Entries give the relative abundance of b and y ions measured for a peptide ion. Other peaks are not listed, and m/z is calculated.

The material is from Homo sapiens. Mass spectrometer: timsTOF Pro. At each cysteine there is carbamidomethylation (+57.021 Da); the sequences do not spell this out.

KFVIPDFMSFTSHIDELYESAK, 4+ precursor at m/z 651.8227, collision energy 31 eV
276.171: 3537 <b2>; 305.182: 2378 <y3>; 375.239: 2561 <b3>; 424.239: 2195 <b7 2+>; 434.225: 4145 <y4>
488.323: 3232 <b4>; 534.266: 1950 <y9 2+>; 597.288: 3171 <y5>; 602.796: 4389 <y10 2+>; 646.312: 9999 <y11 2+>
696.836: 3779 <y12 2+>; 700.403: 5244 <b6>; 710.372: 1586 <y6>; 770.370: 3171 <y13 2+>; 813.886: 5976 <y14 2+>
839.415: 3537 <y7>; 847.471: 5180 <b7>; 879.406: 1525 <y15 2+>; 952.940: 2378 <y16 2+>; 954.441: 2561 <y8>
978.512: 1402 <b8>; 1010.454: 1402 <y17 2+>; 1058.980: 610 <y18 2+>; 1067.526: 2500 <y9>; 1204.584: 1463 <y10>

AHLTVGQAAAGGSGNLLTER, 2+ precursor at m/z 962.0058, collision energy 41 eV
209.103: 7011 <b2>; 304.162: 2759 <y2>; 322.187: 9999 <b3>; 405.209: 2298 <y3>; 423.235: 2759 <b4>
518.293: 4253 <y4>; 522.303: 6323 <b5>; 579.325: 4482 <b6>; 631.377: 2988 <y5>; 707.383: 3908 <b7>
745.420: 1149 <y6>; 778.421: 6435 <b8>; 802.442: 7123 <y7>; 849.458: 8276 <b9>; 920.495: 2759 <b10>
946.495: 2759 <y9>; 977.516: 4367 <b11>; 1003.517: 6205 <y10>; 1145.591: 5517 <y12>; 1216.628: 5976 <y13>
1292.634: 1494 <b15>; 1401.708: 2873 <y15>; 1405.718: 1494 <b16>; 1500.776: 1379 <y16>

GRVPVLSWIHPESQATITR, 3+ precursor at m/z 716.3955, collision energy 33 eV
448.261: 4494 <b8 2+>; 501.764: 5502 <y9 2+>; 504.803: 6147 <b9 2+>; 561.336: 1009 <y5>; 570.294: 1926 <y10 2+>
573.333: 8808 <b10 2+>; 689.394: 2568 <y6>; 709.436: 2477 <b7>; 719.875: 3669 <y12 2+>; 776.426: 5322 <y7>
819.934: 2110 <y14 2+>; 895.515: 4494 <b8>; 905.469: 3303 <y8>; 967.528: 4953 <y17 2+>; 1002.521: 9999 <y9>
1008.599: 1926 <b9>; 1145.658: 917 <b10>

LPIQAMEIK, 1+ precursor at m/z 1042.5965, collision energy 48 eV
211.144: 2247 <b2>; 324.228: 2303 <b3>; 452.287: 6181 <b4>; 591.317: 9999 <y5>; 719.376: 3147 <y6>
832.460: 1236 <y7>; 929.512: 2810 <y8>

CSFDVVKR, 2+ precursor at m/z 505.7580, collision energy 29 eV
248.070: 9164 <b2>; 303.214: 5898 <y2>; 395.138: 3012 <b3>; 402.282: 7372 <y3>; 501.351: 9999 <y4>
510.165: 7626 <b4>; 609.234: 3589 <b5>; 616.378: 9296 <y5>; 708.302: 3076 <b6>; 763.446: 8783 <y6>
836.397: 2051 <b7>; 850.478: 5834 <y7>

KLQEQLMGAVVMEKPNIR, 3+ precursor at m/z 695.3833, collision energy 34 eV
242.186: 2412 <b2>; 370.245: 2470 <b3>; 370.719: 2412 <b6 2+>; 444.242: 4294 <y7 2+>; 464.750: 3999 <b8 2+>
493.776: 7236 <y8 2+>; 499.287: 3235 <b4>; 499.299: 7821 <y4>; 500.268: 4941 <b9 2+>; 543.310: 2059 <y9 2+>
549.802: 4177 <b10 2+>; 578.829: 3530 <y10 2+>; 599.337: 7177 <b11 2+>; 607.340: 1647 <y11 2+>; 627.346: 1412 <b5>
627.394: 7763 <y5>; 664.857: 2353 <b12 2+>; 672.860: 2646 <y12 2+>; 729.378: 2412 <b13 2+>; 729.402: 3176 <y13 2+>
740.430: 3647 <b6>; 756.436: 5942 <y6>; 793.426: 3706 <b14 2+>; 793.431: 2646 <y14 2+>; 857.953: 3530 <y15 2+>
871.471: 1529 <b7>; 887.477: 9999 <y7>; 921.982: 2646 <y16 2+>; 928.492: 4587 <b8>; 978.524: 3117 <y17 2+>
986.545: 1352 <y8>; 999.529: 5527 <b9>; 1085.614: 1177 <y9>; 1098.598: 1647 <b10>; 1156.651: 588 <y10>
1197.666: 588 <b11>; 1213.672: 2942 <y11>; 1344.713: 2235 <y12>; 1457.749: 588 <b13>; 1585.844: 2118 <b14>

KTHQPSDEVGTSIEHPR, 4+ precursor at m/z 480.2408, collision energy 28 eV
205.119: 2026 <y3 2+>; 248.137: 4978 <b4 2+>; 269.640: 4492 <y4 2+>; 272.172: 4316 <y2>; 340.180: 2158 <b6 2+>
367.209: 1057 <b3>; 369.698: 4096 <y6 2+>; 397.693: 2863 <b7 2+>; 409.231: 5375 <y3>; 420.222: 4492 <y7 2+>
448.733: 3479 <y8 2+>; 462.215: 2863 <b8 2+>; 495.267: 2114 <b4>; 498.267: 441 <y9 2+>; 511.749: 4096 <b9 2+>
538.273: 9999 <y4>; 540.259: 2335 <b10 2+>; 592.320: 1013 <b5>; 651.357: 3127 <y5>; 679.352: 2070 <b6>
738.389: 2114 <y6>; 794.379: 1146 <b7>; 839.437: 2423 <y7>; 896.458: 2644 <y8>; 923.422: 1146 <b8>
995.527: 1013 <y9>; 1079.512: 1013 <b10>

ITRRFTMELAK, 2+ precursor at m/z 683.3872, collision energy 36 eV
331.234: 8983 <y3>; 371.240: 9999 <b3>; 460.277: 6088 <y4>; 591.317: 1449 <y5>; 674.410: 4057 <b5>
692.365: 5795 <y6>; 839.433: 4057 <y7>; 906.498: 3188 <b7>; 1035.540: 9853 <b8>; 1219.662: 7245 <b10>

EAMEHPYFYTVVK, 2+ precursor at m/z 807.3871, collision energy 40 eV
246.181: 748 <y2>; 332.127: 1855 <b3>; 345.250: 2575 <y3>; 446.297: 1385 <y4>; 461.170: 1108 <b4>
598.229: 9999 <b5>; 609.361: 1800 <y5>; 695.282: 1080 <b6>; 756.429: 1523 <y6>; 858.345: 1302 <b7>
919.492: 1938 <y7>; 1005.413: 582 <b8>; 1016.545: 4570 <y8>; 1153.604: 1191 <y9>; 1168.477: 693 <b9>
1269.525: 1357 <b10>; 1282.647: 277 <y10>; 1368.593: 831 <b11>

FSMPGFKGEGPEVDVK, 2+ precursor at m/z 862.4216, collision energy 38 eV
246.181: 9999 <y2>; 361.208: 4824 <y3>; 460.277: 3293 <y4>; 589.319: 2824 <y5>; 667.291: 2705 <b6>
686.372: 1294 <y6>; 743.393: 4353 <y7>; 795.386: 9530 <b7>; 852.407: 1177 <b8>; 929.457: 3764 <y9>
981.450: 2705 <b9>; 1057.552: 4470 <y10>; 1261.642: 2942 <y12>; 1358.695: 5649 <y13>; 1363.635: 6352 <b13>

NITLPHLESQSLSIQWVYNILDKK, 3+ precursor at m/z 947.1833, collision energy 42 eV
228.134: 5580 <b2>; 252.163: 7367 <y4 2+>; 275.208: 1473 <y2>; 329.182: 2527 <b3>; 390.235: 6948 <y3>
442.266: 1158 <b4>; 496.792: 1368 <y8 2+>; 503.319: 2946 <y4>; 589.832: 3999 <y9 2+>; 610.817: 2842 <b11 2+>
616.403: 2842 <y5>; 653.861: 9999 <y10 2+>; 710.403: 5893 <y11 2+>; 710.875: 4736 <b13 2+>; 730.446: 3999 <y6>
753.919: 5580 <y12 2+>; 767.417: 3156 <b14 2+>; 789.462: 1263 <b7>; 831.446: 5053 <b15 2+>; 893.509: 9262 <y7>
918.504: 2632 <b8>; 924.486: 1053 <b16 2+>; 992.578: 1368 <y8>; 1005.536: 2632 <b9>; 1082.586: 1263 <y18 2+>
1133.595: 2632 <b10>; 1178.657: 5156 <y9>; 1199.642: 4841 <y20 2+>; 1220.627: 2420 <b11>; 1256.184: 1053 <y21 2+>
1283.171: 3474 <b22 2+>; 1306.708: 1053 <y22 2+>; 1306.715: 3999 <y10>; 1420.743: 2420 <b13>; 1506.832: 5263 <y12>
1533.827: 2737 <b14>

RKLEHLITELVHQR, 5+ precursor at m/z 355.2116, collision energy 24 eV
220.622: 8481 <y3 2+>; 270.156: 5624 <y4 2+>; 303.178: 982 <y2>; 332.698: 8661 <b5 2+>; 389.240: 2590 <b6 2+>
440.236: 9999 <y3>; 441.743: 3840 <y7 2+>; 527.330: 5893 <b4>; 539.305: 5268 <y4>; 652.389: 3928 <y5>
664.389: 4106 <b5>; 777.473: 982 <b6>; 781.432: 4465 <y6>; 882.479: 1071 <y7>

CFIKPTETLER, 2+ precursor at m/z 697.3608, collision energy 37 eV
308.106: 3647 <b2>; 417.246: 1621 <y3>; 421.190: 2973 <b3>; 646.338: 5000 <b5>; 845.436: 9999 <y7>
973.531: 3379 <y8>; 1233.684: 1487 <y10>

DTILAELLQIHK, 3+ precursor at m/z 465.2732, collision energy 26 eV
217.082: 3054 <b2>; 284.172: 4199 <y2>; 319.703: 7177 <y5 2+>; 330.166: 4580 <b3>; 397.256: 2976 <y3>
440.766: 4274 <y7 2+>; 476.285: 6718 <y8 2+>; 514.287: 1832 <b5>; 525.314: 763 <y4>; 532.827: 4733 <y9 2+>
624.353: 840 <b11 2+>; 638.398: 9999 <y5>; 751.482: 3281 <y6>; 880.525: 8700 <y7>; 951.562: 2367 <y8>
1064.646: 1985 <y9>